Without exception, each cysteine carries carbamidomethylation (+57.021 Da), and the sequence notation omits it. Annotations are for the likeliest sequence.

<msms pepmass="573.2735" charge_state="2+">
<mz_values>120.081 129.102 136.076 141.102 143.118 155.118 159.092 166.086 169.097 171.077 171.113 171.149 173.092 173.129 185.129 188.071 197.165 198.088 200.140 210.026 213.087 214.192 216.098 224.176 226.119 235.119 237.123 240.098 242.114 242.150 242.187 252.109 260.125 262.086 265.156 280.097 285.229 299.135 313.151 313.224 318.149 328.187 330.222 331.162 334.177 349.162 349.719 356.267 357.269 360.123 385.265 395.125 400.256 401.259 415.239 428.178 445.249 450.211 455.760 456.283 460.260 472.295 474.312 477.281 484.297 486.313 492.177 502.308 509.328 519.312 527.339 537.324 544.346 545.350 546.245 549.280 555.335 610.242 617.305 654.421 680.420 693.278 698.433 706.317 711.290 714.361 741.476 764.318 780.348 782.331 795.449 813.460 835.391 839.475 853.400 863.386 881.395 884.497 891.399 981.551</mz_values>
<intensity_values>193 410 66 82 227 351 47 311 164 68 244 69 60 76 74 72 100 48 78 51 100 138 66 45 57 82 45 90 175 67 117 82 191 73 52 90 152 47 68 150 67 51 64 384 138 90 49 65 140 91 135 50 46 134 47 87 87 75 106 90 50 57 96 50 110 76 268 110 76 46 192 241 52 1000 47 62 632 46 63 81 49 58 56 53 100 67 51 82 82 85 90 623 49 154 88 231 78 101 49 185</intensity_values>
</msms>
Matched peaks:
m/z 120.081: immonium F
m/z 143.118: a2
m/z 166.086: y1
m/z 171.113: b2
m/z 265.156: y2
m/z 318.149: b3
m/z 617.305: y5
m/z 714.361: y6
m/z 780.348: b7
m/z 853.400: a8
m/z 863.386: b8-H2O
m/z 881.395: b8
Peptide call: VAM[+15.9949]NPHNTVF, 0.90
Molecular formula: C50H76N14O15S; Share of listed intensity explained: 14%; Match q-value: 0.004; Source protein: Heat shock protein hsp-1 (hsp-1, P09446); Taxon: Caenorhabditis elegans; Neutral mass: 1144.532 Da; Termini: one end was not made by the enzyme

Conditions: Taxonomy: Caenorhabditis elegans. Meiotic nuclei isolated from young adults; anti-HA immunoprecipitation of SYP-4::HA, SDS-PAGE, in-gel trypsin or chymotrypsin digestion; nanoLC C18 (HSS T3) coupled to Orbitrap Fusion Lumos, positive mode, data-dependent MS/MS; Mascot search with phospho (STY). Recorded for this sample: strain: syp-4::ha(ie29); gfp::cosa-1(meIs8); genotype: HA-tagged SYP-4, GFP-tagged COSA-1; material: meiotic nuclei from germline; time: young adult (48 hours after L1); medium: peptone-enriched nematode growth medium with E. coli OP50; treatment: bait: anti-HA antibody (SYP-4::HA); extract: anti-HA immunoprecipitation, in-gel digestion. Digestion protease: chymotrypsin.